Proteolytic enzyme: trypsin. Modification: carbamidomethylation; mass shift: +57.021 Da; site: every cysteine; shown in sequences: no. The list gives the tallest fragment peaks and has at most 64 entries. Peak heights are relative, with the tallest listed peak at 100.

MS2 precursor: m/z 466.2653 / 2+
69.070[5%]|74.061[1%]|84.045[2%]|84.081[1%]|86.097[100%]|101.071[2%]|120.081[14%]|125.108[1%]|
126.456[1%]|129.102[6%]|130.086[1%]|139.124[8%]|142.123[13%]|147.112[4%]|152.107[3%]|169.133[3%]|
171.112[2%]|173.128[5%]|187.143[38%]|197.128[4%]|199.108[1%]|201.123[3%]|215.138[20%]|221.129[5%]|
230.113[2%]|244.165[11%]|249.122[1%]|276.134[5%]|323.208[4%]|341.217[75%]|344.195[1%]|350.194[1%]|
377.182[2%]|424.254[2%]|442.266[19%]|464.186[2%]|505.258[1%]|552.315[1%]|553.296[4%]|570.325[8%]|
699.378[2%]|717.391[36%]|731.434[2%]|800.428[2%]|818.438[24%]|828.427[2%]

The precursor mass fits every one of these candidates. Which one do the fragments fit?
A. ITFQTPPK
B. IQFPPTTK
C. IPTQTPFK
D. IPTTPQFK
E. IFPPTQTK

A

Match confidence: 0.99
Explained peaks: immonium L/I at 86.10 | y(3) at 341.22 | a(2) at 187.14 | y(6) at 717.39 | y(7) at 818.44 | b(2) at 215.14 | y(4) at 442.27 | immonium F at 120.08 | y(2) at 244.17 | y(5) at 570.33 | y(1)-H2O at 129.10 | int(TF-CO) at 221.13 | int(FQ) at 276.13 | y(1) at 147.11 | b(2)-H2O at 197.13 | y(5)-NH3 at 553.30 | y(3)-H2O at 323.21 | immonium Q-NH3 at 84.05 | y(7)-H2O at 800.43 | y(4)-H2O at 424.25 | immonium Q at 101.07 | int(QT) at 230.11 | int(TFQ) at 377.18 | int(TP-CO) at 171.11 | y(6)-H2O at 699.38 | y(5)-H2O at 552.32 | b(3)-H2O at 344.20 | immonium K-NH3 at 84.08 | int(TF) at 249.12 | int(TP) at 199.11 | immonium T at 74.06 | y(6)-H2O(2+) at 350.19 | y(1)-NH3 at 130.09